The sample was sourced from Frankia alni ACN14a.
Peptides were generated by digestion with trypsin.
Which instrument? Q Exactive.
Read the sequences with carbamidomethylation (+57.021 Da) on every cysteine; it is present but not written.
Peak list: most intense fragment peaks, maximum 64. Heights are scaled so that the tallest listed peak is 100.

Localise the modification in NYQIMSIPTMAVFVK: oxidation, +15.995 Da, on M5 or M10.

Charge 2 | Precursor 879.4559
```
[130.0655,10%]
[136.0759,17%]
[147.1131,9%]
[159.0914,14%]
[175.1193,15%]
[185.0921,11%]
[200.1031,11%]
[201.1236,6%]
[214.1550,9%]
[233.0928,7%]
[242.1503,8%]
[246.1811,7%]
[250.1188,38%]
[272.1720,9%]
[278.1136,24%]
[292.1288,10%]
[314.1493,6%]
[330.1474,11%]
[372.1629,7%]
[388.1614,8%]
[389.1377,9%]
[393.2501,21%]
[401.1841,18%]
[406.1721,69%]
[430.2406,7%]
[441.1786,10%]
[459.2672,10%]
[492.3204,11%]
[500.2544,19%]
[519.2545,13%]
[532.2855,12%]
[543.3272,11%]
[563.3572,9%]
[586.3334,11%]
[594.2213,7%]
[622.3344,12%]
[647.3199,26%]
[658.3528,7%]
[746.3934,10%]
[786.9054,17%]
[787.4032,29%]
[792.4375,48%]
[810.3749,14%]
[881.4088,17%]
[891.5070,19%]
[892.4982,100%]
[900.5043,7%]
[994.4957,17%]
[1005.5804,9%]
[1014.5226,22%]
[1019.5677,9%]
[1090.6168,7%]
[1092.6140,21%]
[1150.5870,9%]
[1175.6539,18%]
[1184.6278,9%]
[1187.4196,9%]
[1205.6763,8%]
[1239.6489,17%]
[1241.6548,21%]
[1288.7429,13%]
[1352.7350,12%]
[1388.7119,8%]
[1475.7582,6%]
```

y8 at 892.4982, y9 at 1005.5804 and y10 at 1092.6140 will fit M5 but will not fit M10. Site = M5; peptide = NYQIM(ox)SIPTMAVFVK.

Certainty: very high, 99%
Explained peaks:
immonium Y 136.0759
y1 147.1131
y2 246.1811
a2 250.1188
b2 278.1136
internal PTM 330.1474
b3-H2O 388.1614
y3 393.2501
internal PTMA 401.1841
b3 406.1721
y4 492.3204
internal PTMAV 500.2544
b4 519.2545
y5 563.3572
internal PTMAVF 647.3199
y8 892.4982
y9 1005.5804
y10 1092.6140
y11-CH4SO 1175.6539
y11 1239.6489
y12-CH4SO 1288.7429
y12 1352.7350
Apparently also in the isolation window: AQLNAATTTVQGSGWGVLAYDATGQR (3+), giving y1 175.1193, b2 200.1031, y5 532.2855, y7 810.3749, y8 881.4088, y9 994.4957, y11 1150.5870